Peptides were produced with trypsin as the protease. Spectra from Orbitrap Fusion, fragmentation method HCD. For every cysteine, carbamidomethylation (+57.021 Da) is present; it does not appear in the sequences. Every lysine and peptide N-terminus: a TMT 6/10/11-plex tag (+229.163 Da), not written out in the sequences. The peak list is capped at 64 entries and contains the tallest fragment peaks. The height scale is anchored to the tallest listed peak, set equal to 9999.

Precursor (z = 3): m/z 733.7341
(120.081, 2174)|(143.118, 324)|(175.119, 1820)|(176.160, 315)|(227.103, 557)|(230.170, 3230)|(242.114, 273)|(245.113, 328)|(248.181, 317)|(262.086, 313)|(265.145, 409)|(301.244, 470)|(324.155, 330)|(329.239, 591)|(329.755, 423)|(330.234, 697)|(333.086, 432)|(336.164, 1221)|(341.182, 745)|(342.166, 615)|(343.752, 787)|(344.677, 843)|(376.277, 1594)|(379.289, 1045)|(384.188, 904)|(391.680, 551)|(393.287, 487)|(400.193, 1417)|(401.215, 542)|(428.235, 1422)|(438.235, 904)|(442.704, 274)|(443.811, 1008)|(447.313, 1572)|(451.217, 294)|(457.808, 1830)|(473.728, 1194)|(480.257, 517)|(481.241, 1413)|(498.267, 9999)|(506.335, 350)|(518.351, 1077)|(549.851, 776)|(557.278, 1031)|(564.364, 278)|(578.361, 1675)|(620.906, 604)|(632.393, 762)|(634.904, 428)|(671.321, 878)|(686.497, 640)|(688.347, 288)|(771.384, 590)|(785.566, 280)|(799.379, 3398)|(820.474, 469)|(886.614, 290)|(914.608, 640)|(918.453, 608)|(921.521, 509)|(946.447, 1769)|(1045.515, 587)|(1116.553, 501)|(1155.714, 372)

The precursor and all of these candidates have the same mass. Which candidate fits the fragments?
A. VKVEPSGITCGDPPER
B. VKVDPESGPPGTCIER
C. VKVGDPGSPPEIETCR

Pick A, VKVEPSGITCGDPPER. Compare the matched b and y ions: 15 for A, 6 for B and 6 for C.

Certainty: secure
Fragment assignments: 175.119 [y(1)] | 401.215 [y(3)] | 498.267 [y(4)] | 329.239 [b(1)] | 686.497 [b(2)] | 343.752 [b(2) 2+] | 785.566 [b(3)] | 393.287 [b(3) 2+] | 914.608 [b(4)] | 457.808 [b(4) 2+] | 506.335 [b(5) 2+] | 549.851 [b(6) 2+] | 1155.714 [b(7)] | 578.361 [b(7) 2+] | 634.904 [b(8) 2+] | 384.188 [y(3)-NH3] | 480.257 [y(4)-H2O] | 481.241 [y(4)-NH3] | 301.244 [a(1)] | 886.614 [a(4)] | 242.114 [internal PSG] | 324.155 [internal PPE] | 333.086 [internal CGD] | 230.170 [intact tag]